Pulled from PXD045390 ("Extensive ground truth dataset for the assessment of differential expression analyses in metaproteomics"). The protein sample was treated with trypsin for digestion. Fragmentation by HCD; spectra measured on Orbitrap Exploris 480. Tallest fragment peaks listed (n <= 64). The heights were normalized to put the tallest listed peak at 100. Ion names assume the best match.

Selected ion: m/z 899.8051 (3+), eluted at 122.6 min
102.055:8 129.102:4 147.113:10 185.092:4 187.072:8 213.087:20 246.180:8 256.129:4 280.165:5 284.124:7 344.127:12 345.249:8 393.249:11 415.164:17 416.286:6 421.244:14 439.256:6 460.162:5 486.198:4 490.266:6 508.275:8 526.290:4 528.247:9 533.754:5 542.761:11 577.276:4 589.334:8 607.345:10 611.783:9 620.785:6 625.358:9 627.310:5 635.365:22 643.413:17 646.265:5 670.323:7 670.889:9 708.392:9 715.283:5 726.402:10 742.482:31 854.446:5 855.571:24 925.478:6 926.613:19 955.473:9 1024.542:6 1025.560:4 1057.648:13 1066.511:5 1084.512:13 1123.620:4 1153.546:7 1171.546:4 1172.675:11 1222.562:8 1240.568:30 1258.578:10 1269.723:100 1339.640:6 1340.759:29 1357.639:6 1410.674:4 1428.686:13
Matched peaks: {"102.055": "a1", "129.102": "y1-18", "147.113": "y1", "185.092": "int(PD-28)", "187.072": "int(GE)", "213.087": "int(PD)", "246.180": "y2", "284.124": "int(APD)", "344.127": "int(PDM)", "345.249": "y3", "415.164": "int(APDM)", "416.286": "y4", "421.244": "b4-18", "439.256": "b4", "508.275": "b5-18", "526.290": "b5", "528.247": "int(PDMAI)", "607.345": "b6-18", "625.358": "b6", "635.365": "y12^2+", "643.413": "y6", "670.889": "y13^2+", "708.392": "b7-18", "726.402": "b7", "742.482": "y7", "855.571": "y8", "955.473": "b10", "1057.648": "y10", "1066.511": "b11-18", "1084.512": "b11", "1153.546": "b12-18", "1171.546": "b12", "1172.675": "y11", "1240.568": "b13-18", "1258.578": "b13", "1269.723": "y12", "1339.640": "b14-18", "1340.759": "y13", "1357.639": "b14", "1410.674": "b15-18", "1428.686": "b15"}
First choice: EPVISVTGDGESSVAPDMAIVNLAVVK (99%)
Modifications: none
Chemical formula: C117H197N29O41S
Precursor mass error: -0.3 ppm
Intensity explained: 79%
Bonds covered: 19 of 26
Precursor neutral mass: 2696.393 Da
Residues the ladder does not order: E1-I4, G8-G10, M18-A19, N22-L23